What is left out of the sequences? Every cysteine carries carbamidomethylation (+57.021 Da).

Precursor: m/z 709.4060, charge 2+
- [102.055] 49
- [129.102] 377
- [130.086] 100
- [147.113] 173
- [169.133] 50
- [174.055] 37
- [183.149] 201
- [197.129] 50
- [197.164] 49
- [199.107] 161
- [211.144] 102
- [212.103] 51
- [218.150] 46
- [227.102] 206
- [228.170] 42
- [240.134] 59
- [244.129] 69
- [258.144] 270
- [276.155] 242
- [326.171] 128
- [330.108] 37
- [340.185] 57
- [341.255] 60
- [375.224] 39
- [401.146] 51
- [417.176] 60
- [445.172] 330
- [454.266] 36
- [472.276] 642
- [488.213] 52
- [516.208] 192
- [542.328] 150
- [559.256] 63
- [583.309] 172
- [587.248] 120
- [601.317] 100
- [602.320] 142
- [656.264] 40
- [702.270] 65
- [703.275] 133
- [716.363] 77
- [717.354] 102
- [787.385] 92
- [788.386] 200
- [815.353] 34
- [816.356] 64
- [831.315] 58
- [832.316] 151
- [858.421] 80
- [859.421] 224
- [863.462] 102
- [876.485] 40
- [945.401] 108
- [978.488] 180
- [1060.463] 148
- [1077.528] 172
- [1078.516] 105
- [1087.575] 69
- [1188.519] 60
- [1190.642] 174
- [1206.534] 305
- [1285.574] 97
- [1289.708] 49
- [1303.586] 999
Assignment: KVIVDFSSPNIAK
ID confidence: 0.90
Lower-ranked matches: none
Formula: C65H108N16O19 | Calculated monoisotopic mass: 1416.7977 Da | Error: -0.2 ppm | Explained intensity: 19% | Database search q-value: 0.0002 | Neutral mass: 1416.797 Da
Peaks accounted for: 129.10 [y1-H2O], 130.09 [y1-NH3], 147.11 [y1], 211.14 [b2-NH3], 218.15 [y2], 228.17 [b2], 341.26 [b3], 542.33 [y5], 863.46 [y8], 876.49 [b8], 978.49 [y9], 1087.58 [b10], 1190.64 [y11], 1289.71 [y12]

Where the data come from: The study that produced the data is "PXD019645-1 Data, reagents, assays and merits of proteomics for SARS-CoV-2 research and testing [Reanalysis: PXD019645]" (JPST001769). Cleavage enzyme: trypsin. The spectra were recorded on Orbitrap Fusion Lumos.